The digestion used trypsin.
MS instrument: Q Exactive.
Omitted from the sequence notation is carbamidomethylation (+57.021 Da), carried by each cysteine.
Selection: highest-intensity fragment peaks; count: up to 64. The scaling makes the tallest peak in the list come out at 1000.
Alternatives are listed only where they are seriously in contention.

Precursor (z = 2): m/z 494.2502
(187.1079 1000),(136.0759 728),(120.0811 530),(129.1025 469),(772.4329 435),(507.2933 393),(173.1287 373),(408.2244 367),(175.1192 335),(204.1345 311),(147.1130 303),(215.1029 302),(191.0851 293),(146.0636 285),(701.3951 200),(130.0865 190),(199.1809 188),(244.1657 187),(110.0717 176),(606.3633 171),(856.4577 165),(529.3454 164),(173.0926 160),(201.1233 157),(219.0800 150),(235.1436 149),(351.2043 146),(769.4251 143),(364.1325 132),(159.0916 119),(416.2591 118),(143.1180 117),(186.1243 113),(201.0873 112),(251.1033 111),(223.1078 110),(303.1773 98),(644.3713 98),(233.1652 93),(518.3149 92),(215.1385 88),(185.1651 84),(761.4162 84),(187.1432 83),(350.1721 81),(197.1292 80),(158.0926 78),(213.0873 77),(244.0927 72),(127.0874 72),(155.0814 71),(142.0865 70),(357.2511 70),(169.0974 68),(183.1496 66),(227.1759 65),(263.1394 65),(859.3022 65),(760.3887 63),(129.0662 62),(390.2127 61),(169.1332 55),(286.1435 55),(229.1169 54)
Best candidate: MSYVVGFGK 99%
Molecular formula: C46H70N10O12S
Share of listed intensity explained: 54%
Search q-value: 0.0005
Measured neutral mass: 986.486 Da
Marked peaks: 120.0811 [F immonium], 129.1025 [y_1-H2O], 130.0865 [y_1-NH3], 136.0759 [Y immonium], 147.1130 [y_1], 186.1243 [y_2-H2O], 187.1079 [y_2-NH3], 191.0851 [a_2], 204.1345 [y_2], 219.0800 [b_2], 223.1078 [int(SY-CO)], 235.1436 [int(YV-CO)], 251.1033 [int(SY)], 263.1394 [int(YV)], 350.1721 [int(SYV)], 351.2043 [y_3], 364.1325 [b_3-H2O], 390.2127 [y_4-H2O], 408.2244 [y_4], 507.2933 [y_5], 606.3633 [y_6], 769.4251 [y_7], 856.4577 [y_8]